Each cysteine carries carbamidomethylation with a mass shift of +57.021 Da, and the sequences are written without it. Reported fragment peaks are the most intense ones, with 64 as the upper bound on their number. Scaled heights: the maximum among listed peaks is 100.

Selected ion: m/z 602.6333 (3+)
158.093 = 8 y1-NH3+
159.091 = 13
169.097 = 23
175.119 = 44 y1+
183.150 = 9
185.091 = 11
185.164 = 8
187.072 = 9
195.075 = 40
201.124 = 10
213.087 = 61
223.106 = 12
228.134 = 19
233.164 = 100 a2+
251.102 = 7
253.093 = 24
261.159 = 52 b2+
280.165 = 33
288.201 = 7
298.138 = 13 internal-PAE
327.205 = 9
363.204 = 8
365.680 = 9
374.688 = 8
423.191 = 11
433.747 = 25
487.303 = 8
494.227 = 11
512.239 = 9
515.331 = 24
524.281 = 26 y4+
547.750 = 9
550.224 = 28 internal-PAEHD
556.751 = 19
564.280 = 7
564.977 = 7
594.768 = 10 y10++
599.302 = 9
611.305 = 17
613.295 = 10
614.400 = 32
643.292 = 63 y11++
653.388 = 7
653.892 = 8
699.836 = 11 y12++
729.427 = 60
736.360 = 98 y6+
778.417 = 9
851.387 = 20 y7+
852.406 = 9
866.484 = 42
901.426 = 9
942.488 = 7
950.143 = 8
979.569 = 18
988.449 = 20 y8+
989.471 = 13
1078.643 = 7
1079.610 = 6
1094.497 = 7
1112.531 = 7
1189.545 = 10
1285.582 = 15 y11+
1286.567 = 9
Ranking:
#1 FLFLPAEHDPDSYVR: 0.99
Formula: C85H120N20O24
Monoisotopic mass: 1804.8784 Da
Precursor mass error: -0.2 ppm
Intensity explained: 40%
Bond coverage: 9 of 14
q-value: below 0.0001
Order taken from the database: F1-L2, A6-E7, P10-D11, S12-V14

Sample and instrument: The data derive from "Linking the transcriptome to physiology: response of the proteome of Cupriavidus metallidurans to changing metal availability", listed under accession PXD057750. The analysed material came from Cupriavidus metallidurans CH34. Recorded for this sample: medium: Tris-buffered mineral salt medium with sodium gluconate. Protease: trypsin. Spectra from Orbitrap Exploris 480, fragmentation method HCD.